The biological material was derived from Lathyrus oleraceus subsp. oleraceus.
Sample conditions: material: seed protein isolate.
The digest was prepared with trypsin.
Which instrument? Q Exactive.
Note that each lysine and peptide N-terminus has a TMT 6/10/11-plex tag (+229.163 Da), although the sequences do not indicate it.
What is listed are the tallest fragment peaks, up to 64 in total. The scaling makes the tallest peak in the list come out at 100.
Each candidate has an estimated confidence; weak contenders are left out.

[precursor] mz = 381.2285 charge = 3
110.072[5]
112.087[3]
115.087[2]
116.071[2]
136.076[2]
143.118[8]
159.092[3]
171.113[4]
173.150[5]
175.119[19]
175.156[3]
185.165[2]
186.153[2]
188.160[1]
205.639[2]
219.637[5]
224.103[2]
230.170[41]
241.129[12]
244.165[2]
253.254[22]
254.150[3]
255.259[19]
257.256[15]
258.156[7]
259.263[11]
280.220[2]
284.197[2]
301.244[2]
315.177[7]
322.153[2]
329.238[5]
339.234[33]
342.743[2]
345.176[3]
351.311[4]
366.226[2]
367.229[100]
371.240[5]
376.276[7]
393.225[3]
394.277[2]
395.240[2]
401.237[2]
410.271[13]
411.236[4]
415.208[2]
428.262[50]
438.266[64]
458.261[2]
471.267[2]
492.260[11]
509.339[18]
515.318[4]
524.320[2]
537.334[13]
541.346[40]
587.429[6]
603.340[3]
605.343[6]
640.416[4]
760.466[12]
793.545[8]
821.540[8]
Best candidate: HAVLGLM[Oxidation]R (likely, 70%); or HAVIGLM[Oxidation]R (unlikely, 30%)
These differ only by I and L, which have the same mass.
Neutral mass: 1140.664 Da
Annotated peaks under the best match:
| m/z | ion |
|---|---|
| 110.072 | immonium H |
| 112.087 | immonium R-NH3 |
| 143.118 | AV-CO internal |
| 171.113 | AV internal |
| 175.119 | y1 |
| 219.637 | b2^2+ |
| 230.170 | cleaved tag |
| 258.156 | y2-CH4SO |
| 284.197 | AVL internal |
| 322.153 | y2 |
| 339.234 | a1 |
| 367.229 | b1 |
| 371.240 | y3-CH4SO |
| 410.271 | a2 |
| 428.262 | y4-CH4SO |
| 438.266 | b2 |
| 492.260 | y4 |
| 509.339 | a3 |
| 537.334 | b3 |
| 541.346 | y5-CH4SO |
| 605.343 | y5 |
| 640.416 | y6-CH4SO |